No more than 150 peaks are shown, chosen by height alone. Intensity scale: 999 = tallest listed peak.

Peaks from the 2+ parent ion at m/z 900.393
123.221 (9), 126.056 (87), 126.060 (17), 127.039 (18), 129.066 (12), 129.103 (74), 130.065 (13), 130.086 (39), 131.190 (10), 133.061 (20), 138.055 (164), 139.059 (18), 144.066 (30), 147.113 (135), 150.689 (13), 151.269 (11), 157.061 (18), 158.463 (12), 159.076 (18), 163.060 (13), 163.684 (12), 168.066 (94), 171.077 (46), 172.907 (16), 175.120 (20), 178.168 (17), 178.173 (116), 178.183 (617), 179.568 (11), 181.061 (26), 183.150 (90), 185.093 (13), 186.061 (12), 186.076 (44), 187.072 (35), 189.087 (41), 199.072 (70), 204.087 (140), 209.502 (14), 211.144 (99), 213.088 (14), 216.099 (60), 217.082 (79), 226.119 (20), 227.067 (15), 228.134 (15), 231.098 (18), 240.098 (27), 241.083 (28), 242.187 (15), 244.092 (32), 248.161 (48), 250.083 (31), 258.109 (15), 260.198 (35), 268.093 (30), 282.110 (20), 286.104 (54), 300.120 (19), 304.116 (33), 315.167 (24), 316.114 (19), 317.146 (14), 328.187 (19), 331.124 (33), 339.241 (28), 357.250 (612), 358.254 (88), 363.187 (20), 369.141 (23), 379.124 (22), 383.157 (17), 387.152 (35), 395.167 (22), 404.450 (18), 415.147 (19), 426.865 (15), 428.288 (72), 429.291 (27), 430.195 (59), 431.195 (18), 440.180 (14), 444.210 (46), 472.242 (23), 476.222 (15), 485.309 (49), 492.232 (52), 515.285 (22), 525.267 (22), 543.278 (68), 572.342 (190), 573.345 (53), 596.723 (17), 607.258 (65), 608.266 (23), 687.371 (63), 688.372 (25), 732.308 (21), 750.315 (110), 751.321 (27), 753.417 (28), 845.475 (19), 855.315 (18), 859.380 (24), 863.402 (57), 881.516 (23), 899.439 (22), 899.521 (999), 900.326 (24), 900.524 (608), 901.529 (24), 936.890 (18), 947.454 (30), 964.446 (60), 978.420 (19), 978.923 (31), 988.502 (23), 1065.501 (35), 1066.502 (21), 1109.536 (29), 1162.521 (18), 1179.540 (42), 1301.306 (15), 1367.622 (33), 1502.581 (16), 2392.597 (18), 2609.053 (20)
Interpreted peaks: 129.103 y1-H2O, 130.086 y1-NH3, 147.113 y1, 189.087 a2, 199.072 b2-H2O, 217.082 b2, 248.161 y2, 286.104 b3-H2O, 304.116 b3, 317.146 internal-TNT, 363.187 y3, 415.147 b4-H2O, 492.232 y4, 607.258 y5, 608.266 y5+i, 732.308 y6-H2O, 750.315 y6, 751.321 y6+i, 863.402 y7, 964.446 y8, 1065.501 y9, 1066.502 y9+i, 1162.521 y10-NH3, 1179.540 y10, 1367.622 y12
Ranked matches: {"ESSESTNTTIE(+14.02)DEDTK": 0.90}
Mods: methylation on E11
Monoisotopic mass: 1798.7592 Da
Share of listed intensity explained: 16%
Bonds covered: 13 of 15
Order not fixed by the main ion series: E1-S2, S5-T6

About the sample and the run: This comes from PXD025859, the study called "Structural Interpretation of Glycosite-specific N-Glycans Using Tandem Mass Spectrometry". Proteins were digested with trypsin. Fragment spectra were generated by HCD and measured on Orbitrap Fusion Lumos.